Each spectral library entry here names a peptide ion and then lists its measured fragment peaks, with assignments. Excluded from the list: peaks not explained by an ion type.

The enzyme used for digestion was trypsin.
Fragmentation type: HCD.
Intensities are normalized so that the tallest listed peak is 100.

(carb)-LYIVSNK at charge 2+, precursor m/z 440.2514
m/z: 129.102; Int: 88 [a(1)]
m/z: 130.086; Int: 3 [y(1)-NH3]
m/z: 136.076; Int: 100 [imm Y]
m/z: 147.113; Int: 11 [y(1)]
m/z: 157.097; Int: 21 [b(1)]
m/z: 169.097; Int: 2 [internal VS-H2O]
m/z: 185.165; Int: 6 [internal IV-CO]
m/z: 187.108; Int: 3 [internal VS]
m/z: 202.082; Int: 3 [internal SN]
m/z: 213.160; Int: 6 [internal IV]
m/z: 243.145; Int: 2 [y(2)-H2O]
m/z: 244.129; Int: 7 [y(2)-NH3]
m/z: 249.160; Int: 40 [internal YI-CO]
m/z: 261.156; Int: 18 [y(2)]
m/z: 277.155; Int: 21 [internal YI]
m/z: 280.674; Int: 1 [y(5)(2+)]
m/z: 283.141; Int: 1 [internal VSN-H2O]
m/z: 300.192; Int: 2 [internal IVS]
m/z: 301.151; Int: 1 [internal VSN]
m/z: 320.161; Int: 10 [b(2)]
m/z: 330.177; Int: 3 [y(3)-H2O]
m/z: 331.161; Int: 6 [y(3)-NH3]
m/z: 348.188; Int: 46 [y(3)]
m/z: 376.224; Int: 3 [internal YIV]
m/z: 429.246; Int: 4 [y(4)-H2O]
m/z: 430.229; Int: 2 [y(4)-NH3]
m/z: 447.257; Int: 38 [y(4)]
m/z: 542.330; Int: 1 [y(5)-H2O]
m/z: 560.341; Int: 38 [y(5)]
m/z: 723.404; Int: 23 [y(6)]
Estimated probability: 0.85

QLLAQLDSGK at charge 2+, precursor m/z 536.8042
m/z: 101.071; Int: 26 [a(1)]
m/z: 129.102; Int: 34 [y(1)-H2O]
m/z: 130.086; Int: 16 [y(1)-NH3]
m/z: 147.113; Int: 36 [y(1)]
m/z: 157.134; Int: 13 [internal LA-CO]
m/z: 172.108; Int: 4 [internal AQ-CO]
m/z: 185.129; Int: 7 [internal LA]
m/z: 186.125; Int: 6 [y(2)-H2O]
m/z: 200.103; Int: 23 [internal AQ]
m/z: 204.134; Int: 22 [y(2)]
m/z: 214.155; Int: 78 [a(2)]
m/z: 224.140; Int: 44 [b(2)-H2O]
m/z: 225.124; Int: 14 [b(2)-NH3]
m/z: 242.151; Int: 32 [b(2)]
m/z: 273.156; Int: 4 [y(3)-H2O]
m/z: 291.167; Int: 72 [y(3)]
m/z: 313.187; Int: 28 [internal LAQ]
m/z: 315.168; Int: 7 [y(6)-H2O(2+)]
m/z: 337.224; Int: 13 [b(3)-H2O]
m/z: 338.208; Int: 40 [b(3)-NH3]
m/z: 355.234; Int: 12 [b(3)]
m/z: 357.178; Int: 6 [internal QLD]
m/z: 388.185; Int: 5 [y(4)-H2O]
m/z: 406.194; Int: 55 [y(4)]
m/z: 408.261; Int: 9 [b(4)-H2O]
m/z: 409.244; Int: 10 [b(4)-NH3]
m/z: 426.271; Int: 6 [b(4)]
m/z: 428.216; Int: 8 [internal AQLD]
m/z: 501.270; Int: 4 [y(5)-H2O]
m/z: 519.279; Int: 65 [y(5)]
m/z: 527.799; Int: 56 [prec-H2O(2+)]
m/z: 629.328; Int: 15 [y(6)-H2O]
m/z: 630.311; Int: 39 [y(6)-NH3]
m/z: 647.337; Int: 35 [y(6)]
m/z: 649.403; Int: 4 [b(6)-H2O]
m/z: 700.363; Int: 4 [y(7)-H2O]
m/z: 701.345; Int: 4 [y(7)-NH3]
m/z: 718.374; Int: 100 [y(7)]
m/z: 764.430; Int: 25 [b(7)-H2O]
m/z: 831.458; Int: 77 [y(8)]
m/z: 851.467; Int: 5 [b(8)-H2O]
m/z: 908.484; Int: 5 [b(9)-H2O]
m/z: 944.541; Int: 7 [y(9)]
Estimated probability: 0.99

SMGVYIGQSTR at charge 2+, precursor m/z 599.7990
m/z: 104.055; Int: 2 [imm M]
m/z: 129.104; Int: 19 [internal GV-CO]
m/z: 136.078; Int: 18 [imm Y]
m/z: 157.099; Int: 1 [internal GV]
m/z: 158.095; Int: 2 [y(1)-NH3]
m/z: 175.121; Int: 12 [y(1)]
m/z: 191.087; Int: 35 [a(2)]
m/z: 219.083; Int: 27 [b(2)]
m/z: 249.160; Int: 8 [internal YI-CO]
m/z: 258.093; Int: 1 [b(3)-H2O]
m/z: 263.142; Int: 2 [internal VY]
m/z: 276.102; Int: 52 [b(3)]
m/z: 276.170; Int: 2 [y(2)]
m/z: 277.155; Int: 3 [internal YI]
m/z: 288.140; Int: 2 [internal MGV]
m/z: 320.161; Int: 5 [internal GVY]
m/z: 346.174; Int: 3 [y(3)-NH3]
m/z: 347.175; Int: 16 [a(4)]
m/z: 357.162; Int: 2 [b(4)-H2O]
m/z: 363.200; Int: 4 [y(3)]
m/z: 375.169; Int: 6 [b(4)]
m/z: 462.237; Int: 2 [internal YIGQ]
m/z: 474.232; Int: 1 [y(4)-NH3]
m/z: 491.257; Int: 4 [y(4)]
m/z: 510.241; Int: 2 [a(5)]
m/z: 520.225; Int: 2 [b(5)-H2O]
m/z: 531.254; Int: 5 [y(5)-NH3]
m/z: 538.236; Int: 2 [b(5)]
m/z: 548.279; Int: 53 [y(5)]
m/z: 644.339; Int: 2 [y(6)-NH3]
m/z: 661.364; Int: 42 [y(6)]
m/z: 806.418; Int: 2 [y(7)-H2O]
m/z: 807.399; Int: 5 [y(7)-NH3]
m/z: 824.427; Int: 100 [y(7)]
m/z: 836.398; Int: 2 [b(8)]
m/z: 923.497; Int: 11 [y(8)]
m/z: 962.505; Int: 1 [y(9)-H2O]
m/z: 963.495; Int: 2 [y(9)-NH3]
m/z: 980.517; Int: 64 [y(9)]
Estimated probability: 0.99

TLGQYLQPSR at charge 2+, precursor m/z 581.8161
m/z: 101.071; Int: 14 [imm Q]
m/z: 157.097; Int: 4 [internal PS-CO]
m/z: 158.093; Int: 4 [y(1)-NH3]
m/z: 167.082; Int: 2 [internal PS-H2O]
m/z: 175.119; Int: 9 [y(1)]
m/z: 185.093; Int: 3 [internal PS]
m/z: 186.088; Int: 21 [internal GQ]
m/z: 187.144; Int: 100 [a(2)]
m/z: 215.139; Int: 23 [b(2)]
m/z: 254.150; Int: 2 [b(3)-H2O]
m/z: 272.160; Int: 2 [b(3)]
m/z: 299.172; Int: 4 [internal LGQ]
m/z: 342.178; Int: 10 [y(3)-NH3]
m/z: 349.151; Int: 7 [internal GQY]
m/z: 359.204; Int: 36 [y(3)]
m/z: 405.213; Int: 2 [internal QYL]
m/z: 437.233; Int: 4 [y(7)-H2O(2+)]
m/z: 462.237; Int: 3 [internal LGQY]
m/z: 466.233; Int: 2 [y(8)-NH3(2+)]
m/z: 469.252; Int: 4 [y(4)-H2O]
m/z: 470.236; Int: 6 [y(4)-NH3]
m/z: 487.263; Int: 15 [y(4)]
m/z: 545.275; Int: 2 [b(5)-H2O]
m/z: 600.347; Int: 30 [y(5)]
m/z: 763.411; Int: 46 [y(6)]
m/z: 891.469; Int: 10 [y(7)]
m/z: 931.467; Int: 9 [y(8)-NH3]
m/z: 948.491; Int: 94 [y(8)]
Estimated probability: 0.99